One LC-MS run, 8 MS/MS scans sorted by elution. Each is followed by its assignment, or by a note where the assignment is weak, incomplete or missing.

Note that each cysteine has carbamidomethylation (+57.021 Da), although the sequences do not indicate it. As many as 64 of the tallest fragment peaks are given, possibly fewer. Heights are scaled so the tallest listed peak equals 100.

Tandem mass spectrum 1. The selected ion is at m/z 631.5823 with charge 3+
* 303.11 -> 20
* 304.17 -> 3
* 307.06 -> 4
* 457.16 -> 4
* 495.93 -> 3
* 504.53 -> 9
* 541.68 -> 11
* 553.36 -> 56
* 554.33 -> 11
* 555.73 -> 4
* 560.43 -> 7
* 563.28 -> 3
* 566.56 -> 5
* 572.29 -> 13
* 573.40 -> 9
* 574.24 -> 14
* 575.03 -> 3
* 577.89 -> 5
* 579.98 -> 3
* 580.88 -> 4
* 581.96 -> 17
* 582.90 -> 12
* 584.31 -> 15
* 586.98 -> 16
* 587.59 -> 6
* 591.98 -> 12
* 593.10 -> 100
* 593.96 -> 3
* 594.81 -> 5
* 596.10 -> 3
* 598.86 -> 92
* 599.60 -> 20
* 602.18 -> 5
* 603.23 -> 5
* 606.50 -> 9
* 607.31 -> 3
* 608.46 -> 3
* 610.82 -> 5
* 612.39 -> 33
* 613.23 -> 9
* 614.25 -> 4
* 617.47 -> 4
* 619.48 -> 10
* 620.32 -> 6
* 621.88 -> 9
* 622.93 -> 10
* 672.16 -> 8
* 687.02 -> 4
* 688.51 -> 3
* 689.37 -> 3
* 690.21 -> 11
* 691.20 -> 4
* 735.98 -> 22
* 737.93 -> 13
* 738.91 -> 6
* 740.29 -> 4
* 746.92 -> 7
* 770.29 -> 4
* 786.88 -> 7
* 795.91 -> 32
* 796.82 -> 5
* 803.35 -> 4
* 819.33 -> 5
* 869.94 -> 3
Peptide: GPTS(ph)PST(ph)PRIS(ph)PGDQR, probable, 95%
Ion assignments:
ion	m/z
y2	303.11
y9-H3PO4++ or y8++	504.53
y9++	553.36
y5	572.29
parent-H3PO4+++	598.86
b11-H3PO4++	612.39
b7-H3PO4	690.21
b7-H3PO4 iso1	691.20
y12++	735.98
b14-H3PO4++	746.92
b14++	795.91
y13++	819.33

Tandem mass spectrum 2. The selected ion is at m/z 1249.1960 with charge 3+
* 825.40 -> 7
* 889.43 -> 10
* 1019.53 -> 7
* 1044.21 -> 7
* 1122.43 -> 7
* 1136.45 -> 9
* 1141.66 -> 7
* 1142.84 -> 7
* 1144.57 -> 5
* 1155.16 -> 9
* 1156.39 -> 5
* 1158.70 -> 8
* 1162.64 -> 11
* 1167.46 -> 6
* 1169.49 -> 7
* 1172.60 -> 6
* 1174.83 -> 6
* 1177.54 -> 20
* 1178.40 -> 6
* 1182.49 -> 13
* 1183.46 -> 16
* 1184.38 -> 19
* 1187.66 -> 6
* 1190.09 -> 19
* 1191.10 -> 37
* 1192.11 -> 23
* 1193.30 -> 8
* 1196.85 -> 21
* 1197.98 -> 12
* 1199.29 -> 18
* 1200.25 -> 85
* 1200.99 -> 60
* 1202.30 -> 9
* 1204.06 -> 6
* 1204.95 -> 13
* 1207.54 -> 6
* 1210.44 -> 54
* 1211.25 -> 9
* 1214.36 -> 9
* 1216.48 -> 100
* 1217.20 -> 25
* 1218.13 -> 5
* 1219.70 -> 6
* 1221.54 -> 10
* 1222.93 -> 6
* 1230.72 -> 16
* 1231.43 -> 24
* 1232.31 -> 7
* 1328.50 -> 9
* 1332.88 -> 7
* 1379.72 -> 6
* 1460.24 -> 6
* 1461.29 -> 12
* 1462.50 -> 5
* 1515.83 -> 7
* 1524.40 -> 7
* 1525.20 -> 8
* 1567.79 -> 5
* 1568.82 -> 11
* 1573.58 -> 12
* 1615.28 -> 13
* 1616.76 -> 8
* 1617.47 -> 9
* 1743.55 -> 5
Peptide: LAAGAES(ph)PQPASGNSPSEDDRSKSAPTS(ph)PCDQELK selected as M+1, outside chance, 15% / LAAGAESPQPAS(ph)GNSPSEDDRSKSAPTS(ph)PCDQELK selected as M+1, outside chance, 10% / LAAGAESPQPASGNS(ph)PSEDDRSKSAPTS(ph)PCDQELK selected as M+1, outside chance, 10% / LAAGAESPQPASGNSPS(ph)EDDRSKSAPTS(ph)PCDQELK selected as M+1, outside chance, 10%
The doubt is over which residue is modified.
Ion assignments, assuming the first:
ion	m/z
y7	889.43
y20-H2O++ or y33-H3PO4+++	1155.16
y21-H3PO4++ or b23-NH3++	1158.70
b33+++	1162.64
y33+++	1187.66
b34+++	1200.25
y21++	1207.54
b24++	1210.44
parent-H3PO4+++	1216.48
b28-H3PO4++	1379.72
b16	1515.83
y29-H3PO4++	1567.79
y29++	1616.76

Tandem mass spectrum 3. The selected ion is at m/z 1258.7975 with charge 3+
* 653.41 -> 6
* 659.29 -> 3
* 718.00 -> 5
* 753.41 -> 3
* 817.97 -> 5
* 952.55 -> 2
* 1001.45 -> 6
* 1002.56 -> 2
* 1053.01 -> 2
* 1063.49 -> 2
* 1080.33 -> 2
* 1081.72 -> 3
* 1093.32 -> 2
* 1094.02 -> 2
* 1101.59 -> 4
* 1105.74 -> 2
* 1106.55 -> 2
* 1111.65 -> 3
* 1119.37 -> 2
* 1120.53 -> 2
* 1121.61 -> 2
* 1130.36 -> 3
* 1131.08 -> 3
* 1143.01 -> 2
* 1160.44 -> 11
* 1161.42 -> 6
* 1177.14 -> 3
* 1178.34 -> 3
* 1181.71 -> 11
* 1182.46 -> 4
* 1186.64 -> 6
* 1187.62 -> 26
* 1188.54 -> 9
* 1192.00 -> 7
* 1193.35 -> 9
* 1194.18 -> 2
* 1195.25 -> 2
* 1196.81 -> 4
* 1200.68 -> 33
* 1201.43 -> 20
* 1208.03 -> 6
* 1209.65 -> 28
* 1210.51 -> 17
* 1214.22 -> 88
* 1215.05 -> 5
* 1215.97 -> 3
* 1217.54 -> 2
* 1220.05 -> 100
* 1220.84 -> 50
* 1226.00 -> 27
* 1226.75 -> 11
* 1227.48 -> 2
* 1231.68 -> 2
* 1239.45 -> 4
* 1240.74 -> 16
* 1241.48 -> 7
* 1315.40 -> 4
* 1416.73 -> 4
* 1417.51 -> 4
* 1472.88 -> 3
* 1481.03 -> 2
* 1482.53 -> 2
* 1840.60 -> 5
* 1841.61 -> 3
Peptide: EGS(ph)SEKDEGEQEEEEGET(ph)EAEGEGEEAEAKEEK selected as M+1, uncertain, 45% / EGSS(ph)EKDEGEQEEEEGET(ph)EAEGEGEEAEAKEEK selected as M+1, uncertain, 40%
The doubt is over which residue is modified.
Ion assignments, assuming the first:
ion	m/z
y12++	653.41
y13++	718.00
y14++	753.41
y15++	817.97
y18-H3PO4++	952.55
y18++	1001.45
y20-H3PO4++	1081.72
y10-H2O	1101.59
y20++	1130.36
b22-H3PO4++	1214.22
b11-NH3	1239.45
y26++	1481.03

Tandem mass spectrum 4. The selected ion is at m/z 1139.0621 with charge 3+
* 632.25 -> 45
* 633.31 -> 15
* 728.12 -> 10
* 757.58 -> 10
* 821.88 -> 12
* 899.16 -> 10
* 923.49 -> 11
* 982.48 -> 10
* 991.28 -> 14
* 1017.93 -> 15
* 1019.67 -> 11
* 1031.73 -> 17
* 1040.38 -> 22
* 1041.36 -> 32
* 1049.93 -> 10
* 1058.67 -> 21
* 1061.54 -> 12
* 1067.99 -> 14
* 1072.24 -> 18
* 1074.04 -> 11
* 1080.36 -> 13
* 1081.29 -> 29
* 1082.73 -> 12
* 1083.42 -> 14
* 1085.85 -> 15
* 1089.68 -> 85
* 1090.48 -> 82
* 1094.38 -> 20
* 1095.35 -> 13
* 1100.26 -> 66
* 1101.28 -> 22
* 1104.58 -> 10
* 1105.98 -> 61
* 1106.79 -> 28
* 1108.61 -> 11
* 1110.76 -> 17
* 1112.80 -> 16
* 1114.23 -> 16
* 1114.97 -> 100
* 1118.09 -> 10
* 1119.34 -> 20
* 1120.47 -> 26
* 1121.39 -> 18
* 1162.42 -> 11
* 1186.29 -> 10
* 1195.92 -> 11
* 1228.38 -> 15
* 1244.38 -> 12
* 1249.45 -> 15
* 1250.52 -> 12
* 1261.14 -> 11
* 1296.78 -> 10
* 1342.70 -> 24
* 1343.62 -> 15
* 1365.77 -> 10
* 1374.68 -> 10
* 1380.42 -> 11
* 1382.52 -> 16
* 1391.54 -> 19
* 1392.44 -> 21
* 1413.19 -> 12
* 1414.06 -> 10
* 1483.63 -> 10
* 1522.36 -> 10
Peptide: AMDYSSSSEEVES(ph)S(ph)EEEEEEGDGEPSEGSR selected as M+2, uncertain, 50%
Ion assignments:
ion	m/z
y6	632.25
y6 iso1	633.31
y18++	1049.93
b18++	1083.42
parent-H3PO4+++	1105.98
y11	1119.34
b11	1186.29
y21++	1228.38
b22-H3PO4++	1249.45
b24-H3PO4++	1342.70
y25-H3PO4++	1374.68
b26++	1483.63

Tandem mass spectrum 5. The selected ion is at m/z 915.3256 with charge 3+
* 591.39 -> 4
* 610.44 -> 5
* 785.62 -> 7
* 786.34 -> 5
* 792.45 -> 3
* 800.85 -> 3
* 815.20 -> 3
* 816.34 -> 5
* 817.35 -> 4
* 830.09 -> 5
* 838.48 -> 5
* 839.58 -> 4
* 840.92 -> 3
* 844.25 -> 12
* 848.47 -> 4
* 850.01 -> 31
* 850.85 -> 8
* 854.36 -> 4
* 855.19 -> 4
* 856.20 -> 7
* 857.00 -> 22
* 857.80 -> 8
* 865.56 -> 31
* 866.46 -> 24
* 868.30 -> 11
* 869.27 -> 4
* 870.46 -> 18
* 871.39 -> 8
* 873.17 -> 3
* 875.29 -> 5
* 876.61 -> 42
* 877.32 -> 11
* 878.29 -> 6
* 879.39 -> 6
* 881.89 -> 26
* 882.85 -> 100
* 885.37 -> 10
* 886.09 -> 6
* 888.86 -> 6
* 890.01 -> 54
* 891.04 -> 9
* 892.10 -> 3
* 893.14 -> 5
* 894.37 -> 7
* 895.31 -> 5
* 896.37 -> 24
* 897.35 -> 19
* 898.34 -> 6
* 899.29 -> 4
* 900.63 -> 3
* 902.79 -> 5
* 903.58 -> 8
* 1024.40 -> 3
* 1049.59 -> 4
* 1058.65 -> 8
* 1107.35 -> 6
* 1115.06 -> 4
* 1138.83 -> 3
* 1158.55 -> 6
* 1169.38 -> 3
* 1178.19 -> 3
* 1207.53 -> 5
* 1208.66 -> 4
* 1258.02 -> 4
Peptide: ASATSLS(ph)GSDSET(ph)EGKQPCS(ph)DDFK, outside chance, 20% / ASATSLS(ph)GSDS(ph)ET(ph)EGKQPCSDDFK, outside chance, 10% / ASATSLS(ph)GSDS(ph)ETEGKQPCS(ph)DDFK, outside chance, 10% / ASATSLS(ph)GS(ph)DS(ph)ETEGKQPCSDDFK, outside chance, 10%
The doubt is over which residue is modified.
Ion assignments, assuming the first:
ion	m/z
b17-H3PO4++	850.01
parent-H3PO4+++	882.85
y14-H2O++	885.37
b17-H2O++	890.01
y14++	894.37
y18-H3PO4++	1058.65
y20++	1207.53
y21++	1258.02

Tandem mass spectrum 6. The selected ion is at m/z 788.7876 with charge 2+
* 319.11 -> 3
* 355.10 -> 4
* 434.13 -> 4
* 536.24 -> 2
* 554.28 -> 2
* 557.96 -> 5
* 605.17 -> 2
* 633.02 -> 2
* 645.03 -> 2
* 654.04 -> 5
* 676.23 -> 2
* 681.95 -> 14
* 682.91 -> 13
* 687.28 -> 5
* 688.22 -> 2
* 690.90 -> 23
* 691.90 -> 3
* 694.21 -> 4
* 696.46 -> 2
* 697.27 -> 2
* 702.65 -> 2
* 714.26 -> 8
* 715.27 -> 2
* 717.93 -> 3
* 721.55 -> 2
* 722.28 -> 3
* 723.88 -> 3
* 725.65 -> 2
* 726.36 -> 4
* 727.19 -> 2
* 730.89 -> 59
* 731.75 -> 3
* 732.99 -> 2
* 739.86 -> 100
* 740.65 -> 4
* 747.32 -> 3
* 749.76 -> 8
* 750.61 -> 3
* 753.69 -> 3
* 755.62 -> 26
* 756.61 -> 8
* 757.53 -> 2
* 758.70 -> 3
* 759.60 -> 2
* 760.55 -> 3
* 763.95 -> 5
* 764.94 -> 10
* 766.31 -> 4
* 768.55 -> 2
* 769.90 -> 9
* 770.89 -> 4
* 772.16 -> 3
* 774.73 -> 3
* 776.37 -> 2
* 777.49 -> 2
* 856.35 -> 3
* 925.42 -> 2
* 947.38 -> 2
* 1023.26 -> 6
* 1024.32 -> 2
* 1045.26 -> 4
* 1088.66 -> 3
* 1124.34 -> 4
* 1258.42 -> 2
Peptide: TAS(ph)LTS(ph)AAS(ph)IDGSR, probable, 90% / T(ph)ASLTS(ph)AAS(ph)IDGSR, outside chance, 5%
The doubt is over which residue is modified.
Ion assignments, assuming the first:
ion	m/z
y3	319.11
b4-H3PO4	355.10
y4	434.13
y7-H3PO4	687.28
y7-H3PO4 iso1	688.22
b7-H3PO4	694.21
y12++	702.65
y6	714.26
y6 iso1	715.27
parent-H3PO4++	739.86
y8	856.35
y9-H3PO4	925.42
y9	1023.26
y9 iso1	1024.32
b10-H3PO4	1045.26
y10	1124.34
b11	1258.42

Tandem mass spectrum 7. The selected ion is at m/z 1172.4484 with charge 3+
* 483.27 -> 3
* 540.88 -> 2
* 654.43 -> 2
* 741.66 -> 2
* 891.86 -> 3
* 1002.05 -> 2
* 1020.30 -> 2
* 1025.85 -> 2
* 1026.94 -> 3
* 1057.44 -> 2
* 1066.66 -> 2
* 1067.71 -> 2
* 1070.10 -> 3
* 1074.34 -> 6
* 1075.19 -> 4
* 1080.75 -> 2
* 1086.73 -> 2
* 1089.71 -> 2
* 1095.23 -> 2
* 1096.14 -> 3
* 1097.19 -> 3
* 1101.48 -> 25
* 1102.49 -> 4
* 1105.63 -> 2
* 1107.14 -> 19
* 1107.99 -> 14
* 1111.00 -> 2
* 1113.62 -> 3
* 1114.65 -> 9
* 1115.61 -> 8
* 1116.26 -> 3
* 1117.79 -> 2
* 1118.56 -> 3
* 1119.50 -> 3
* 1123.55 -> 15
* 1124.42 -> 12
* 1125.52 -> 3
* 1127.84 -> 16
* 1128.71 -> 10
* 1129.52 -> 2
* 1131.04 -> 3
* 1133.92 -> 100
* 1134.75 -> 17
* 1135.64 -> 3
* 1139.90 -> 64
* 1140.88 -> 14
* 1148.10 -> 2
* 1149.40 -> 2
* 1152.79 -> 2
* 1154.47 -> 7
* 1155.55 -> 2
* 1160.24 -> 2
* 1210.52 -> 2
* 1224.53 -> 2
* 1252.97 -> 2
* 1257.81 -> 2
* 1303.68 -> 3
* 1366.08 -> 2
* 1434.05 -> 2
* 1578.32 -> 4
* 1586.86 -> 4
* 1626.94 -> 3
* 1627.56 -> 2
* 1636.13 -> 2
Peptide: no confident match

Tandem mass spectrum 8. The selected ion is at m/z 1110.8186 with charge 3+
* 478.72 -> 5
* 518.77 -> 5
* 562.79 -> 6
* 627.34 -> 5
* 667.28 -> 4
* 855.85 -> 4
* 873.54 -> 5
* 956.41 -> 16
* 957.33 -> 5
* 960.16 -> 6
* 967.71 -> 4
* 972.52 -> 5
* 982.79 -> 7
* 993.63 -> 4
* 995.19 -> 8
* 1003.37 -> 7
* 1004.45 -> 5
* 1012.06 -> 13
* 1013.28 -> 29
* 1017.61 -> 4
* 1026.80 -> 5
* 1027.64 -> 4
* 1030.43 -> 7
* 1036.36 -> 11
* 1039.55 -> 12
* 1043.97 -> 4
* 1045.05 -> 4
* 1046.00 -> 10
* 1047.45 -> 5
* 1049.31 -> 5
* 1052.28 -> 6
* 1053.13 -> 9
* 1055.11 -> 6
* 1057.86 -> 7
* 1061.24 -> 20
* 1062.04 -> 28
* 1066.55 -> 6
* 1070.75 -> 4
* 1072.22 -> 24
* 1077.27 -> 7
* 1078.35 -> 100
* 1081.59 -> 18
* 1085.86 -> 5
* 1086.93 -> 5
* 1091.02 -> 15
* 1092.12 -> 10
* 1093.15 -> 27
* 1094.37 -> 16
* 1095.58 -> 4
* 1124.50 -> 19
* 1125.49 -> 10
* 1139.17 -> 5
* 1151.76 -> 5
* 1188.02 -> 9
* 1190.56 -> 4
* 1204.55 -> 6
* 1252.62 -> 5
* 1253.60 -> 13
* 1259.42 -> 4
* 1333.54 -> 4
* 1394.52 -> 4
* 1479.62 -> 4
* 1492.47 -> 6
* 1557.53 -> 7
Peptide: GEGESPPVN(deam)GTDEAAGAT(ph)GDAIEPAPPSQEAEAK, probable, 85%
Ion assignments:
ion	m/z
y9++	478.72
y9	956.41
y9 iso1	957.33
y19++	960.16
b21++	982.79
b22++	1039.55
b23-H3PO4++	1055.11
parent-H3PO4+++	1078.35
y11	1124.50
y11 iso1	1125.49
b25-H3PO4++	1139.17
y12	1253.60
b15-H2O	1394.52
y30++	1479.62

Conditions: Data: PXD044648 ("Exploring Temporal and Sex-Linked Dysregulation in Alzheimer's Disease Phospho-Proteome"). The sample material stems from Mus musculus. The sample: material: hippocampus; time: 9 months of age; extract: TiO2-enriched phosphopeptides. Proteins were cut into peptides with trypsin. Recorded with CID fragmentation (instrument: LTQ Orbitrap Elite). Expect fragment mass errors of up to 0.5 m/z.